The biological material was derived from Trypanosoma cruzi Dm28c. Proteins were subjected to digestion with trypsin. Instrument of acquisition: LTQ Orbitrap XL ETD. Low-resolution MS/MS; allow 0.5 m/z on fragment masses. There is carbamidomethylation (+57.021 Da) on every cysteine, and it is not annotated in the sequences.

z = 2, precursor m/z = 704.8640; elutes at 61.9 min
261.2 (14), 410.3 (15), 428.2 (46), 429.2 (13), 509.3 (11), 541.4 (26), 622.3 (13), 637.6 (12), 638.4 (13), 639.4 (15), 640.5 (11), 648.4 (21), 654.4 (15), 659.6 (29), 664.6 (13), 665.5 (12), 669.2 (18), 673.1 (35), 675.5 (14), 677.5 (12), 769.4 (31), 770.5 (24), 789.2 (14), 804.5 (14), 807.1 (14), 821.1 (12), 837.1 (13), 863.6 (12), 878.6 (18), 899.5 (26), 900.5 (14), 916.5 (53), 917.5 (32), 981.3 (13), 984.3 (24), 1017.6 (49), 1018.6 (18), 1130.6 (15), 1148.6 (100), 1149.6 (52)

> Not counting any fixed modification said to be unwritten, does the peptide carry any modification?
Yes: oxidation on M2 and formylation on S6.

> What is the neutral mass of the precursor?
Subtract 1.00728 from the m/z and multiply the result by 2: 1407.713 Da.

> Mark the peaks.
y4 (428.2), y5 +I (541.4), y6 +I (654.4), y7 +S[Formyl] (769.4), y8 +F (916.5), y9 +T (1017.6), y9 2+ (509.3), y10 +M (1148.6), y11 2+ +M[Oxidation] (648.4), b2 +IM[Oxidation] (261.2), y4-H2O (410.3), y8-NH3 (899.5), y10-H2O (1130.6), y11-H2O 2+ (639.4), b5-H2O (622.3), y4 iso1 (429.2), y8-NH3 iso1 (900.5), y8 iso1 (917.5), y9 iso1 (1018.6), y10 iso1 (1149.6)

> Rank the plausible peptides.
* IM[Oxidation]MTFS[Formyl]IIPSPK - probable

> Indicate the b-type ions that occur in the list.
b2.

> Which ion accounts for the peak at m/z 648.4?
Ion y11 2+ is the peak at m/z 648.4: the last 11 residues (MMTFSIIPSPK), charge 2+.